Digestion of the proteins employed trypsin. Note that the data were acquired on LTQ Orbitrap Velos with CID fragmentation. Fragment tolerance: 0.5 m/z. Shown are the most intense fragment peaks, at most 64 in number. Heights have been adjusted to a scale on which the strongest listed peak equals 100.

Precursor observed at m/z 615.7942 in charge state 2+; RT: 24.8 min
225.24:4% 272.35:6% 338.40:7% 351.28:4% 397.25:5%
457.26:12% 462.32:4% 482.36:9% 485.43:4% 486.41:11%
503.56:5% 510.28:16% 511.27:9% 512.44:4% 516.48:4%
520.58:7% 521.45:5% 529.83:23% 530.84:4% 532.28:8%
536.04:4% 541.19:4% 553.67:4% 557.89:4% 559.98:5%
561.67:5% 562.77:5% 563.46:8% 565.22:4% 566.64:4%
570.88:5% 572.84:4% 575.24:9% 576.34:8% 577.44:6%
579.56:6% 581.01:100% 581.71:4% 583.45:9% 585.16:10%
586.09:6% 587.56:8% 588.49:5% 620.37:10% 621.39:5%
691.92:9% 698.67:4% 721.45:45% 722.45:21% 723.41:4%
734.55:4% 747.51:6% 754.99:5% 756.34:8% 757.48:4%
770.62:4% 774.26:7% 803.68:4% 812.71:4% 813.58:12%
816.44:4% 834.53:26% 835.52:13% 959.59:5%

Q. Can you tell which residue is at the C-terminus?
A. Residue: arginine (R).

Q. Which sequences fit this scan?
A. GDSHLTYGQPR [almost certain, 99%]

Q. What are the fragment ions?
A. 721.45 -> y6, 834.53 -> y7, 529.83 -> y9(2+), 722.45 -> y6 iso1, 510.28 -> b5, 835.52 -> y7 iso1, 457.26 -> y4, 486.41 -> y8(2+), 620.37 -> y5, 756.34 -> b7-18, 272.35 -> y2, 397.25 -> b4, 621.39 -> y5 iso1, 959.59 -> b9, 816.44 -> y7-18, 757.48 -> b7-18 iso1

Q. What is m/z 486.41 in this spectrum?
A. m/z 486.41 is assigned as y8(2+), that is, the last 8 residues (HLTYGQPR), charge 2+.

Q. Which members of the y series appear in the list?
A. y2, y4, y5, y6, y7, y8 and y9.